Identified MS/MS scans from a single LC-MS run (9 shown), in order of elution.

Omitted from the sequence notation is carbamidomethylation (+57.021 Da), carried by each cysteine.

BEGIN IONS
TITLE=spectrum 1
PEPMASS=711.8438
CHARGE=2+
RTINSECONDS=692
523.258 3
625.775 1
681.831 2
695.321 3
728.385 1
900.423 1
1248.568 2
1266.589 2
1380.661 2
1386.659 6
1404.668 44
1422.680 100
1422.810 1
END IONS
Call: GPRPDGDRPQGDR
Est. probability: 90%
Close rivals: none close
Peak annotations: {"728.39": "y(6)+", "900.42": "y(8)+", "523.26": "b(5)+", "695.32": "b(7)+", "1248.57": "b(12)+", "1422.68": "p+"}

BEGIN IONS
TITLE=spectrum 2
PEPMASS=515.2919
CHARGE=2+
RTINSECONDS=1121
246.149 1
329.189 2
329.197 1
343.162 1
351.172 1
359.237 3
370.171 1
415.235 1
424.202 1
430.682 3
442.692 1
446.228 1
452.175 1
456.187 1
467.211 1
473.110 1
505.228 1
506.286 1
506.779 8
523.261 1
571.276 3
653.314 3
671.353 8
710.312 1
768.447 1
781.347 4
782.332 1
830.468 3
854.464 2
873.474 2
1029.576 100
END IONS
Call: RATINDIAR
Est. probability: 90%
Close rivals: none close
Peak annotations: {"359.24": "y(3)+", "873.47": "y(8)+", "329.20": "b(3)+", "671.35": "b(6)+", "571.28": "y(5)-NH3+", "506.29": "p-H2O++", "506.78": "p-NH3++", "1029.58": "p+"}

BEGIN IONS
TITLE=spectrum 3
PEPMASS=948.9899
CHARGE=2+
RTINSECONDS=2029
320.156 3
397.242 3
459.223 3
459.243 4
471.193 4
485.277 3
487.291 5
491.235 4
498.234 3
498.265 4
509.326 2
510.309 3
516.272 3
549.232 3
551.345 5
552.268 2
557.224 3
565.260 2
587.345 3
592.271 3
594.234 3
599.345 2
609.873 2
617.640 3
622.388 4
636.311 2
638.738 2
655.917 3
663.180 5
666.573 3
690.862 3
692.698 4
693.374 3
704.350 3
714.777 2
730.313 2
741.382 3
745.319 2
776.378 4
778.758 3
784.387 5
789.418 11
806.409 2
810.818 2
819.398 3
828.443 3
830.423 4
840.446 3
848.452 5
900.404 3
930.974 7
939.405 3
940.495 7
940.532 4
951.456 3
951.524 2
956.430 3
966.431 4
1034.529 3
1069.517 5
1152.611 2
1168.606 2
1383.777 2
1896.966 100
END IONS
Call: AFTPVVNVIGDHATYHR
Est. probability: 90%
Close rivals: none close
Peak annotations: {"784.39": "y(6)+", "956.43": "y(8)+", "1069.52": "y(9)+", "1168.61": "y(10)+", "789.42": "y(14)++", "320.16": "b(3)+", "516.27": "b(5)+", "939.41": "y(8)-NH3+", "498.27": "b(5)-H2O+", "1896.97": "p+"}

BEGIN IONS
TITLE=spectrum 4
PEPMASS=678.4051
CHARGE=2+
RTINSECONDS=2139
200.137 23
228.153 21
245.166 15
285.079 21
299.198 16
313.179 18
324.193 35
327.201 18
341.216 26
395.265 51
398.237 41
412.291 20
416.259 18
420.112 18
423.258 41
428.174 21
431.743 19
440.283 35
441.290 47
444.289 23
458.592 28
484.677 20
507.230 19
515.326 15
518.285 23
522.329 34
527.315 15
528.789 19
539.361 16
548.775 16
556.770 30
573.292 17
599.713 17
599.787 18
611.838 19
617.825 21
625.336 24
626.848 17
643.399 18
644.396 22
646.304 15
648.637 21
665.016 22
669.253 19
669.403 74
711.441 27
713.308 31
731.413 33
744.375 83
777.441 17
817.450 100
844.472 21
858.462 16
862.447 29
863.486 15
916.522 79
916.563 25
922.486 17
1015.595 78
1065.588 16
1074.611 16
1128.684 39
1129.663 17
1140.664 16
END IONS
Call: QVLVVSSGAVALGR
Est. probability: 99%
Close rivals: none close
Peak annotations: {"416.26": "y(4)+", "515.33": "y(5)+", "643.40": "y(7)+", "817.45": "y(9)+", "916.52": "y(10)+", "1015.60": "y(11)+", "1128.68": "y(12)+", "341.22": "b(3)+", "440.28": "b(4)+", "539.36": "b(5)+", "324.19": "b(3)-NH3+", "423.26": "b(4)-NH3+", "522.33": "b(5)-NH3+", "200.14": "a(2)+", "412.29": "a(4)+", "669.40": "p-H2O++"}

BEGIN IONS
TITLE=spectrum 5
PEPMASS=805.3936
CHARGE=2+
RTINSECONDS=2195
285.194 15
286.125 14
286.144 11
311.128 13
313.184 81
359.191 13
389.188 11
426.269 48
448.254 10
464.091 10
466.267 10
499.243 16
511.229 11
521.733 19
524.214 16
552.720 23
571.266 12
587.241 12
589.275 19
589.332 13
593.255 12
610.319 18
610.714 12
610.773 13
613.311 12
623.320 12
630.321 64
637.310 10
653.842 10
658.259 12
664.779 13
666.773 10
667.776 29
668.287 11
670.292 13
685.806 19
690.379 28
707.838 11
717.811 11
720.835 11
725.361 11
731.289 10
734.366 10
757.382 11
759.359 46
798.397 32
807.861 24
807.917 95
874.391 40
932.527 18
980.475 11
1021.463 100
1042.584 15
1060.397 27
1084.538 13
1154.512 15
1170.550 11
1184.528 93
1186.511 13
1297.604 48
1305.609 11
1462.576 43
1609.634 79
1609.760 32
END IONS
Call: NVVIYFDEPTQER
Est. probability: 99%
Close rivals: none close
Peak annotations: {"630.32": "y(5)+", "759.36": "y(6)+", "874.39": "y(7)+", "1021.46": "y(8)+", "511.23": "y(8)++", "1184.53": "y(9)+", "1297.60": "y(10)+", "313.18": "b(3)+", "426.27": "b(4)+", "589.33": "b(5)+", "980.48": "b(8)+", "285.19": "a(3)+"}

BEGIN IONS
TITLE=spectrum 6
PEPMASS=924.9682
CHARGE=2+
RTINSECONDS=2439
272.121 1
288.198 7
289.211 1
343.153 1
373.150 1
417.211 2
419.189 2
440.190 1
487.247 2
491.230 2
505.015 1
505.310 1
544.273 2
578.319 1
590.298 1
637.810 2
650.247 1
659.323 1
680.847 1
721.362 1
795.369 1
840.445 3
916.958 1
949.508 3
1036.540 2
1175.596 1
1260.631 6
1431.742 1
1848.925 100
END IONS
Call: GDVFAVSHSGVFAATDLR
Est. probability: 90%
Close rivals: none close
Peak annotations: {"288.20": "y(2)+", "949.51": "y(9)+", "1036.54": "y(10)+", "1260.63": "y(12)+", "272.12": "b(3)+", "419.19": "b(4)+", "637.81": "b(13)++", "487.25": "y(4)-NH3+", "795.37": "b(8)-H2O+", "1848.93": "p+"}

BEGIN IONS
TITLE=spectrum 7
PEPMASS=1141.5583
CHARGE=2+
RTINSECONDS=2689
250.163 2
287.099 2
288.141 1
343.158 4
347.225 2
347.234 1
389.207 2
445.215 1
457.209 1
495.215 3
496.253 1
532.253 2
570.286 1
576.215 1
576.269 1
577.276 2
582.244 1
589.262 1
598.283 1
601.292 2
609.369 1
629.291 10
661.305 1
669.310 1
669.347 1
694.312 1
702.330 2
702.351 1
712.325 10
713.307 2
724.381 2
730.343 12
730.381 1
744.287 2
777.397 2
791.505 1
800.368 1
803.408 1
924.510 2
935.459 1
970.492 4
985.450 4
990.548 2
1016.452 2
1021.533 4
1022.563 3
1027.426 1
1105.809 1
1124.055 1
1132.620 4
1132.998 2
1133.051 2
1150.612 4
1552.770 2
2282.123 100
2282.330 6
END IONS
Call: NDITGGATPASFEPSIDYVVTK
Est. probability: 90%
Close rivals: none close
Peak annotations: {"347.23": "y(3)+", "609.37": "y(5)+", "724.38": "y(6)+", "924.51": "y(8)+", "1150.61": "y(10)+", "1552.77": "y(14)+", "970.49": "y(19)++", "343.16": "b(3)+", "629.29": "b(7)+", "730.34": "b(8)+", "985.45": "b(11)+", "712.33": "b(8)-H2O+", "713.31": "b(8)-NH3+", "601.29": "a(7)+", "1133.05": "p-NH3++", "2282.12": "p+", "576.27": "internal PSIDY"}

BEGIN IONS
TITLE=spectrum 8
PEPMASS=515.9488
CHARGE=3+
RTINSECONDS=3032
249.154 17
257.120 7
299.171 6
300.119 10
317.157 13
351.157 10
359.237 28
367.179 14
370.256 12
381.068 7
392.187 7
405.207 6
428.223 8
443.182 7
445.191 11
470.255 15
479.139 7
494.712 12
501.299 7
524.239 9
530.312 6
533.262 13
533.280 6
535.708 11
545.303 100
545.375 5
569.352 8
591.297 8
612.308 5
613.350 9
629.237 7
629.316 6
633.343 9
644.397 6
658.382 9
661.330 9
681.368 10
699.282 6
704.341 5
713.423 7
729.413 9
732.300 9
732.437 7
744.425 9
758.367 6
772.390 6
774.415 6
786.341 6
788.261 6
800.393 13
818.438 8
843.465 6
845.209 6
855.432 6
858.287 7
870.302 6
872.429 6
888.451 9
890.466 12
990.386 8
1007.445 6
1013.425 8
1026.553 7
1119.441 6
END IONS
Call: LYQQVANAIADAIR
Est. probability: 99%
Close rivals: none close
Peak annotations: {"359.24": "y(3)+", "545.30": "y(5)+", "658.38": "y(6)+", "729.41": "y(7)+", "843.47": "y(8)+", "405.21": "b(3)+", "533.28": "b(4)+", "888.45": "b(8)+", "800.39": "b(7)-NH3+", "249.15": "a(2)+", "257.12": "internal ANA", "299.17": "internal QVA"}

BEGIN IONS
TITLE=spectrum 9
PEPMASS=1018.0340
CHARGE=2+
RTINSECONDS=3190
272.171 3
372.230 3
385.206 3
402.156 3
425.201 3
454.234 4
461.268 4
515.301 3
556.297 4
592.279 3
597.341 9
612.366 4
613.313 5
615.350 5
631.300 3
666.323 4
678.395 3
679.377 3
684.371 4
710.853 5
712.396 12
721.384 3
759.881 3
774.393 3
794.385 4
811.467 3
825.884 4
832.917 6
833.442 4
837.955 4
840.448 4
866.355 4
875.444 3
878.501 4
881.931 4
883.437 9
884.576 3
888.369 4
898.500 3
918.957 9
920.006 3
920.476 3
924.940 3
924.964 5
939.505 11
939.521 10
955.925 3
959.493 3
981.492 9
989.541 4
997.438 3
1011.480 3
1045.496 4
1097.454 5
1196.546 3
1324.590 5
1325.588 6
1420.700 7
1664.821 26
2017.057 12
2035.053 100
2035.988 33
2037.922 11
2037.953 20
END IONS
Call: VVATPFPDQDSSLVSVFAR
Est. probability: 90%
Close rivals: none close
Peak annotations: {"678.40": "y(6)+", "878.50": "y(8)+", "1420.70": "y(13)+", "710.85": "y(13)++", "1664.82": "y(15)+", "832.92": "y(15)++", "883.44": "y(16)++", "918.96": "y(17)++", "615.35": "b(6)+", "712.40": "b(7)+", "959.49": "y(18)-H2O++", "597.34": "b(6)-H2O+", "2035.05": "p+"}

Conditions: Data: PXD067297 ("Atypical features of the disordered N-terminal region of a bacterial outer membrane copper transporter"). Species: Caulobacter vibrioides NA1000. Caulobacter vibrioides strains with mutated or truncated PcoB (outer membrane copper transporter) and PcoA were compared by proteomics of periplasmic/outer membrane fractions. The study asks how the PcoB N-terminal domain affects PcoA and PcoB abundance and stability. Digestion protease: trypsin. Note that the instrument was timsTOF Pro.